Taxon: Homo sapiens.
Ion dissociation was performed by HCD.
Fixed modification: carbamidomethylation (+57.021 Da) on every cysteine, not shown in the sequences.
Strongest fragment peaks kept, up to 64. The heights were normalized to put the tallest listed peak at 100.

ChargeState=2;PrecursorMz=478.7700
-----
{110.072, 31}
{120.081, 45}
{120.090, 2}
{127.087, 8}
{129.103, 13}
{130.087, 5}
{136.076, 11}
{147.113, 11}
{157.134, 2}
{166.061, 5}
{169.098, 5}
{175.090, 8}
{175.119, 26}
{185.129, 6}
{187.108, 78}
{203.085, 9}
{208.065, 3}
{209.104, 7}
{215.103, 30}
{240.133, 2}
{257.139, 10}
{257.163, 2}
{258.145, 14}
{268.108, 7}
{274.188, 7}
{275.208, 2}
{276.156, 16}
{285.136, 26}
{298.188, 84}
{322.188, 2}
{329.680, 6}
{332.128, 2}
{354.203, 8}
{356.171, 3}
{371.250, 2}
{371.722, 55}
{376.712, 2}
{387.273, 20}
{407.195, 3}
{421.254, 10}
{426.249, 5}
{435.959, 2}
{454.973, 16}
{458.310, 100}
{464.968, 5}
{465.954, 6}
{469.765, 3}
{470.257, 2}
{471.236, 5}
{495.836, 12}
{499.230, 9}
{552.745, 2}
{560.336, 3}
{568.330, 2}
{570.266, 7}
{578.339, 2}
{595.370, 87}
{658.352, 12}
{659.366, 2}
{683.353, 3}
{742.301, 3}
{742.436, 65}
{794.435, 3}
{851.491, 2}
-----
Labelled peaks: y1 +R = 175.119; y2 +V = 274.188; y3 +L = 387.273; y4 +A = 458.310; y5 +H = 595.370; y5(2+) = 298.188; y6 +F = 742.436; y6(2+) = 371.722; y7(2+) +V = 421.254; b2 +DV = 215.103; b4 +FH = 499.230; b5 +A = 570.266; b6 +L = 683.353; y2-17 = 257.163; y5-17 = 578.339; a2 = 187.108; a4 = 471.236; p-18(2+) = 469.765; p-17(2+) = 470.257; int(AL-28) = 157.134; int(AL) = 185.129; int(HA) = 209.104; int(FH-28) = 257.139; int(FH) = 285.136; int(HAL) = 322.188; int(FHA) = 356.171; H immonium = 110.072; F immonium = 120.081
Possible sequences:
* DVFHALVR [99%]
Elemental formula: C44H69N13O11
Bond coverage: 7 of 7
Protein's organism: Homo sapiens
Stretches of unproven order: none